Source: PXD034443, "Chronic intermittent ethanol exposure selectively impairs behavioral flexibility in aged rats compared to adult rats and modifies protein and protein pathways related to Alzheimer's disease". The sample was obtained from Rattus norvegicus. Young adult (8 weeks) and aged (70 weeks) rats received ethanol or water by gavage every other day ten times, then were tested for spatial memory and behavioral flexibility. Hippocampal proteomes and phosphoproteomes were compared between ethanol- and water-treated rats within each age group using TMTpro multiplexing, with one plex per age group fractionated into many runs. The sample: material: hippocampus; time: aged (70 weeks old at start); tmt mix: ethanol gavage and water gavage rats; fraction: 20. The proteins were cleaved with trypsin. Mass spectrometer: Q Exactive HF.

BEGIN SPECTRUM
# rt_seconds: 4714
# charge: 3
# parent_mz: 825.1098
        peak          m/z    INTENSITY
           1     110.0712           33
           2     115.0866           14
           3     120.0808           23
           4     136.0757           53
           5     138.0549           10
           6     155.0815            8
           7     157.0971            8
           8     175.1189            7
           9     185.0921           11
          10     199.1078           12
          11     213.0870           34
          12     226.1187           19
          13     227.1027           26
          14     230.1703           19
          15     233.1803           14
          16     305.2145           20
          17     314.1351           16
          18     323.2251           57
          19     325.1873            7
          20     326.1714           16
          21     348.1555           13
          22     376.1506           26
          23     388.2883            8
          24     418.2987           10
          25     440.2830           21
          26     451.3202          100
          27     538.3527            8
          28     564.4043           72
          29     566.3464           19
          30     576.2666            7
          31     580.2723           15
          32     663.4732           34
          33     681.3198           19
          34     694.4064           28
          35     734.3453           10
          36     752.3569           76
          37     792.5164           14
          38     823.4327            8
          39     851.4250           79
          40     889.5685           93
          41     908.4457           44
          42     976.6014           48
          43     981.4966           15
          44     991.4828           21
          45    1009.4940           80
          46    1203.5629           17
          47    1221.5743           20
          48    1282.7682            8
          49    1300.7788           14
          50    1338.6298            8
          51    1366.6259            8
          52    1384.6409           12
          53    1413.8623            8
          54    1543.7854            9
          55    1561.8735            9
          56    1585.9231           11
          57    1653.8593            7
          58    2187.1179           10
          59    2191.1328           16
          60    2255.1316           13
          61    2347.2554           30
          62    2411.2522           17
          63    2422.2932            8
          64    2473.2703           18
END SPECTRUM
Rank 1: [TMTpro]-C[Carbamidomethyl]DTAVGTPDYISPEVLK[TMTpro]
Match probability: 99%
Elemental formula: C97[13C]14H179N21[15N]4O35S
Matched intensity: 67%
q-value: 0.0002
Stretches of unproven order: C1-D2, P8-D9
Matched peaks: {"451.3202": "y1", "564.4043": "y2", "663.4732": "y3", "792.5164": "y4", "889.5685": "y5", "976.6014": "y6", "580.2723": "b2", "681.3198": "b3", "752.3569": "b4", "851.4250": "b5", "908.4457": "b6", "1009.4940": "b7", "1221.5743": "b9", "1384.6409": "b10", "734.3453": "b4-H2O", "991.4828": "b7-H2O", "1203.5629": "b9-H2O", "1366.6259": "b10-H2O", "823.4327": "a5", "981.4966": "a7", "157.0971": "internal VG", "185.0921": "internal SP", "199.1078": "internal TP", "213.0870": "internal PD", "227.1027": "internal PE", "314.1351": "internal TPD", "326.1714": "internal PEV", "376.1506": "internal PDY", "576.2666": "internal PDYIS", "136.0757": "immonium Y", "305.2145": "tag ion"}